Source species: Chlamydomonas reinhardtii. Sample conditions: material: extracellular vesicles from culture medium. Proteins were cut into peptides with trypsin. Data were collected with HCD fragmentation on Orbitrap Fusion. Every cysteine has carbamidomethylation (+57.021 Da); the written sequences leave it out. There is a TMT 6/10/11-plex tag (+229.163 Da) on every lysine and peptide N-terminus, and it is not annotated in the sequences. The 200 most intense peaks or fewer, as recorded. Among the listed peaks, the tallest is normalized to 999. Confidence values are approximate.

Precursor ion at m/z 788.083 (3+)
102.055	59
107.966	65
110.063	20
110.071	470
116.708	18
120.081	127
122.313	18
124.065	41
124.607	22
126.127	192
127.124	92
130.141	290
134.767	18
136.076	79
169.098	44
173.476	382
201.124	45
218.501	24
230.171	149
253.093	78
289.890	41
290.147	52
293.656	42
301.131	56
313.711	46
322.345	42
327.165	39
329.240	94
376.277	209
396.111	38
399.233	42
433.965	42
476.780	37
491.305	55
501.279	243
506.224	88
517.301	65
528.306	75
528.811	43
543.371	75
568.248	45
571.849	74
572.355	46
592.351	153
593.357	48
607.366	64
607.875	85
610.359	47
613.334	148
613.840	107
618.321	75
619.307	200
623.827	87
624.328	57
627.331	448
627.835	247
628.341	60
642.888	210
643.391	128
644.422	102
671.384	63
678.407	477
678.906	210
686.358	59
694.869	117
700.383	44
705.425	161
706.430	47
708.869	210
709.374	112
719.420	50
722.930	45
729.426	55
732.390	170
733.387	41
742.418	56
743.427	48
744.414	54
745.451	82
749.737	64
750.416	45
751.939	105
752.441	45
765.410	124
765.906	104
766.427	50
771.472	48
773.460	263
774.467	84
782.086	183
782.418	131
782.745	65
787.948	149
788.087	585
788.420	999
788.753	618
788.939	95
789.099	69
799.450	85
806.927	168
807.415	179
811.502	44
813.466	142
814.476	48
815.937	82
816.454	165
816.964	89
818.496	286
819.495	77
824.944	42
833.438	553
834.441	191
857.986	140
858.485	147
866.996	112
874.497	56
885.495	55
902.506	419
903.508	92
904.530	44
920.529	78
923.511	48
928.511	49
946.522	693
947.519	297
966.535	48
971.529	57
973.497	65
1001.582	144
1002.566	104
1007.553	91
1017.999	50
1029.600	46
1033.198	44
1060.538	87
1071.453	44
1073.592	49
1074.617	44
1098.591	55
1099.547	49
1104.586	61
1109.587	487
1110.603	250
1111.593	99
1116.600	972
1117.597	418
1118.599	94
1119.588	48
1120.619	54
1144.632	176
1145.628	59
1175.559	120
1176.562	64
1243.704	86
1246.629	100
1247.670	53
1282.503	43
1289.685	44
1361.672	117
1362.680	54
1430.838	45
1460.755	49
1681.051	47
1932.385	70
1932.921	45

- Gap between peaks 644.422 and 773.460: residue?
  gap=129.038; residue=glutamate (E); residue mass=129.043

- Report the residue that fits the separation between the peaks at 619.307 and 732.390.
  A difference of 113.083 is observed; it matches leucine or isoleucine (L/I), residue mass 113.084.

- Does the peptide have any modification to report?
  No, none to report.

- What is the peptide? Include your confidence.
  VLTTEEVDHYLTIISERD [secure, 99%]

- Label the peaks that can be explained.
  y2 290.15, y4 506.22, y5 619.31, y6 732.39, y7 833.44, y8 946.52, y9 1109.59, y10 1246.63, y10 2+ 623.83, y11 1361.67, y12 1460.76, b1 329.24, b3 543.37, b4 644.42, b5 773.46, b6 902.51, b7 1001.58, b8 1116.60, b9 2+ 627.33, b10 2+ 708.87, b11 2+ 765.41, b12 2+ 815.94, y8-H2O 928.51, b8-H2O 1098.59, b9-H2O 2+ 618.32, b12-H2O 2+ 806.93, p-H2O 3+ 782.09, p 3+ 788.09, internal IS 201.12, internal DH 253.09, internal HY 301.13, imm E 102.06, imm H 110.07, imm Y 136.08, intact tag 230.17, reporter ion 126.13, reporter ion 127.12, reporter ion 130.14, y10 2+ isotope 624.33, b9 2+ isotope 627.84, b9 2+ 2nd isotope 628.34, b10 2+ isotope 709.37, y6 isotope 733.39, b11 2+ isotope 765.91, b5 isotope 774.47, p-H2O 3+ isotope 782.42, p 3+ isotope 788.42, p 3+ 2nd isotope 788.75, y7 isotope 834.44, b6 isotope 903.51, y8 isotope 947.52, b8 isotope 1117.60, b8 2nd isotope 1118.60, y11 isotope 1362.68

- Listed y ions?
  y2, y4, y5, y6, y7, y8, y9, y10, y11 and y12.

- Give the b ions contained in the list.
  b1, b3, b4, b5, b6, b7, b8, b9, b10, b11 and b12.